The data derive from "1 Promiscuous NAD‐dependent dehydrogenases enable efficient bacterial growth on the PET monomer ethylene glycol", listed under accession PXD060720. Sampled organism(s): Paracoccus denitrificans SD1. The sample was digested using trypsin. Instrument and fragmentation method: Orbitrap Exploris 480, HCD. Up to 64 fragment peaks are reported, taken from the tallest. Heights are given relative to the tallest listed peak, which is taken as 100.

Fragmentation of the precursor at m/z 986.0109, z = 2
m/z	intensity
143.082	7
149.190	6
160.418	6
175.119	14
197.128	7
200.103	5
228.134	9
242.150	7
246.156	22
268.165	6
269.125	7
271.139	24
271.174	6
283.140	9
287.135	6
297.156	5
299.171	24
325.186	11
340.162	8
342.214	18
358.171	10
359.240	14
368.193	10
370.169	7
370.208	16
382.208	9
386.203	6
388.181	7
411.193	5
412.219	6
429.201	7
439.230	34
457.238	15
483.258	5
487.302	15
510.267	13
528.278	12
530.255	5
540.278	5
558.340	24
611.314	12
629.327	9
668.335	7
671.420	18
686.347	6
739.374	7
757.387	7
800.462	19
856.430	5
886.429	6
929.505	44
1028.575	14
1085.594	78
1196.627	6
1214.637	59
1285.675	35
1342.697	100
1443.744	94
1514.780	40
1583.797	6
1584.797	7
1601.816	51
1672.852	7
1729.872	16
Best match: AAVGASATGAEGVEELAQIAR - secure, 99%
Modifications: none | Chemical formula: C82H139N25O31 | Monoisotopic mass: 1970.0069 Da | Explained intensity: 84% | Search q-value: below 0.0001 | Taxon: Paracoccus denitrificans
Peaks accounted for:
175.119: y1 +R
246.156: y2 +A
359.240: y3 +I
487.302: y4 +Q
558.340: y5 +A
671.420: y6 +L
800.462: y7 +E
929.505: y8 +E
1028.575: y9 +V
1085.594: y10 +G
1214.637: y11 +E
1285.675: y12 +A
1342.697: y13 +G
1443.744: y14 +T
1514.780: y15 +A
1601.816: y16 +S
1672.852: y17 +A
1729.872: y18 +G
143.082: b2 +AA
242.150: b3 +V
299.171: b4 +G
370.208: b5 +A
457.238: b6 +S
528.278: b7 +A
629.327: b8 +T
686.347: b9 +G
757.387: b10 +A
886.429: b11 +E
342.214: y3-NH3
1196.627: y11-H2O
1583.797: y16-H2O
1584.797: y16-NH3
856.430: y18-H2O++
439.230: b6-H2O
510.267: b7-H2O
611.314: b8-H2O
668.335: b9-H2O
739.374: b10-H2O
271.174: a4
200.103: internal AQ
228.134: internal AVG
287.135: internal GASA